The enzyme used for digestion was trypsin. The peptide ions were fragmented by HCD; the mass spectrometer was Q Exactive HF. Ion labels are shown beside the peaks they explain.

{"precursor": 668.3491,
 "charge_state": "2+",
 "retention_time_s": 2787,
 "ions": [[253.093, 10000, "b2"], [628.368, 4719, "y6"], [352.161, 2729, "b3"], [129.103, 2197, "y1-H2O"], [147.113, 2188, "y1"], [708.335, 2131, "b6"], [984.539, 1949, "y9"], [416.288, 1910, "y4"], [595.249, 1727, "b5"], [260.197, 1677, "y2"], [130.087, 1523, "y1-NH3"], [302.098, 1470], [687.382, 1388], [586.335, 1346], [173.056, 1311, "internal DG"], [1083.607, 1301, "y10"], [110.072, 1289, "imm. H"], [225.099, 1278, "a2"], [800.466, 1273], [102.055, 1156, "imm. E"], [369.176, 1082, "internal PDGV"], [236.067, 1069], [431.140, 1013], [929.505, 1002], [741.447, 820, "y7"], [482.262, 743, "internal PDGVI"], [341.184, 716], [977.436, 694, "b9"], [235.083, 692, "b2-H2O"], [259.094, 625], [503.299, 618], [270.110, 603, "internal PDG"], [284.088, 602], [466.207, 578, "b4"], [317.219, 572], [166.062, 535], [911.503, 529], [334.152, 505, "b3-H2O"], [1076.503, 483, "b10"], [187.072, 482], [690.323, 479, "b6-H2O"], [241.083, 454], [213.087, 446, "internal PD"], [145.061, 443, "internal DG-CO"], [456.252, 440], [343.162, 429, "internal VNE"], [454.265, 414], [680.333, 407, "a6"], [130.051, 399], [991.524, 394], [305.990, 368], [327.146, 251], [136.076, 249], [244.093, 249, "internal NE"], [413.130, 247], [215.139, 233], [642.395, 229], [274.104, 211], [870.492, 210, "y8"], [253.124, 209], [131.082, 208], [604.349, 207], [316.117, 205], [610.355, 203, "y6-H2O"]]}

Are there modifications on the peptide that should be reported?
None to report.

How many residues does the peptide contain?
It contains 12 residues.

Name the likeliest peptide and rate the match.
DHVNEIPDGVIK [99%]